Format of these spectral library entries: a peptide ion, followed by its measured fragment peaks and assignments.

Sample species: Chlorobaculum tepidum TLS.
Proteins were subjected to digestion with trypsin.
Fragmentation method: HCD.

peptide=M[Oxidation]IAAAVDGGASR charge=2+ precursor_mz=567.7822
  197.1280 ... 4.0 b2-CH4SO
  201.1237 ... 1.8
  214.1192 ... 2.7 AAA internal
  219.0802 ... 2.4
  233.1318 ... 73.2 a2
  233.1452 ... 2.6
  240.1341 ... 5.3
  245.1250 ... 1.8 y2-NH3
  250.1550 ... 3.6
  261.1267 ... 27.4 b2
  266.1491 ... 2.1
  268.1657 ... 10.7 b3-CH4SO
  301.1137 ... 2.5 DGGA internal
  314.1528 ... 2.7 b3-H2O
  332.1640 ... 32.5 b3
  337.1887 ... 2.7
  339.2021 ... 3.8 b4-CH4SO
  360.6362 ... 2.0
  403.2015 ... 5.7 b4
  410.2417 ... 2.3 b5-CH4SO
  446.2441 ... 1.7 a5
  447.2311 ... 41.2 y5
  474.2382 ... 3.1 b5
  499.2567 ... 8.5
  517.2321 ... 3.3
  535.7842 ... 3.3 p-CH4SO++
  555.2545 ... 2.0
  562.2579 ... 22.6 y6
  599.3254 ... 3.1
  601.3309 ... 3.0
  661.3257 ... 26.3 y7
  670.3630 ... 3.1
  725.8134 ... 1.8
  732.3632 ... 36.0 y8
  803.4003 ... 63.0 y9
  874.4365 ... 100.0 y10
  987.5216 ... 6.4 y11
  997.5046 ... 10.3
  1043.5787 ... 2.4
  1139.4191 ... 1.8
Probability correct: 0.99

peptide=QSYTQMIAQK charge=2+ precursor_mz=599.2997
  188.1028 ... 17.3 a2
  198.0872 ... 36.2 b2-H2O
  199.0703 ... 17.9 b2-NH3
  201.1232 ... 21.1
  216.0973 ... 21.2 b2
  229.1180 ... 64.6
  230.1132 ... 28.5 TQ internal
  237.1225 ... 17.7 YT-CO internal
  257.1606 ... 28.5 y2-H2O
  258.1445 ... 50.3 y2-NH3
  265.1185 ... 23.8 YT internal
  275.1710 ... 41.5 y2
  294.1812 ... 54.1
  300.1552 ... 20.4
  311.1701 ... 20.6
  346.2082 ... 100.0 y3
  361.1519 ... 28.9 b3-H2O
  391.1261 ... 17.9
  444.2289 ... 17.1 QMIA internal
  445.1715 ... 47.7
  459.2918 ... 28.6 y4
  463.1817 ... 36.9 b4-NH3
  573.2319 ... 20.0
  590.2938 ... 40.7 p-H2O++
  590.3344 ... 58.2 y5
  628.3151 ... 29.0
  675.2759 ... 21.9
  701.3630 ... 24.5 y6-NH3
  718.3915 ... 35.4 y6
  721.2960 ... 59.0 b6-H2O
  766.3745 ... 29.0
  819.4391 ... 52.1 y7
  834.3790 ... 38.8 b7-H2O
  884.4558 ... 16.0
  897.4130 ... 22.3
  903.3885 ... 17.2
  905.4207 ... 36.5 b8-H2O
  968.4520 ... 23.3
  982.5023 ... 47.5 y8
  1083.4779 ... 27.0
Probability correct: 0.99

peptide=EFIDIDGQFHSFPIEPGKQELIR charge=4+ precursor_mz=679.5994
  201.1230 ... 18.6 ID-CO internal
  211.1434 ... 5.6 PI internal
  229.1179 ... 12.6 ID internal
  231.1127 ... 17.1
  233.1647 ... 7.7
  249.1230 ... 30.8 a2
  259.1072 ... 6.3 b2-H2O
  262.1393 ... 5.3
  272.1239 ... 8.8
  277.1181 ... 15.0 b2
  283.1765 ... 5.5 PGK internal
  340.1866 ... 5.5 PIE internal
  372.1935 ... 5.3 b3-H2O
  401.2886 ... 5.1 y3
  409.1758 ... 6.5
  416.2143 ... 8.6
  470.7821 ... 45.2 y8++
  480.2118 ... 20.6
  487.2206 ... 6.5 b4-H2O
  526.2984 ... 8.3 y9-H2O++
  530.3279 ... 5.4 y4
  534.1874 ... 5.0
  616.2935 ... 100.0
  640.3698 ... 8.8 y11++
  658.3878 ... 13.1 y5
  661.6852 ... 5.6 y17+++
  700.0275 ... 6.5 y18+++
  700.3643 ... 10.6 y18+++ M+1
  737.7252 ... 5.6 y19+++
  757.4222 ... 6.0 y13++
  776.3988 ... 9.1
  819.3428 ... 6.1
  843.5031 ... 10.6 y7
  940.5566 ... 50.3 y8
  945.5762 ... 9.0
  953.5386 ... 7.1
  1047.4515 ... 6.6
  1060.5999 ... 5.3
  1069.5983 ... 13.0 y9
  1279.7373 ... 12.1 y11
Probability correct: 0.99

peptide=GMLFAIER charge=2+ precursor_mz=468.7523
  181.0975 ... 3.9
  183.1125 ... 6.9
  183.1488 ... 5.2
  189.0688 ... 32.2 b2
  197.1286 ... 5.1
  199.0712 ... 5.0
  199.1078 ... 5.0
  215.1386 ... 6.8 IE-CO internal
  217.1360 ... 7.7
  219.1129 ... 6.0 FA internal
  226.1181 ... 6.1
  227.1024 ... 6.8
  233.1645 ... 14.8 LF-CO internal
  242.1502 ... 4.0
  243.1335 ... 7.3 IE internal
  254.1496 ... 4.5
  257.1322 ... 4.3
  260.1960 ... 6.1
  261.1593 ... 7.8 LF internal
  263.0686 ... 5.9
  269.1239 ... 7.8
  287.1349 ... 5.4 y2-NH3
  300.1551 ... 6.8
  302.1534 ... 8.5 b3
  304.1620 ... 6.9 y2
  332.1967 ... 6.6 LFA internal
  340.1880 ... 4.4
  355.1611 ... 16.8
  373.2812 ... 4.1
  389.2148 ... 4.4
  400.2203 ... 4.6 y3-NH3
  417.2455 ... 15.4 y3
  436.2524 ... 7.2
  488.2826 ... 64.3 y4
  559.3448 ... 11.1
  612.3065 ... 3.6
  618.3254 ... 5.7 y5-NH3
  635.3511 ... 100.0 y5
  748.4344 ... 47.1 y6
  788.4496 ... 6.5
Probability correct: 0.99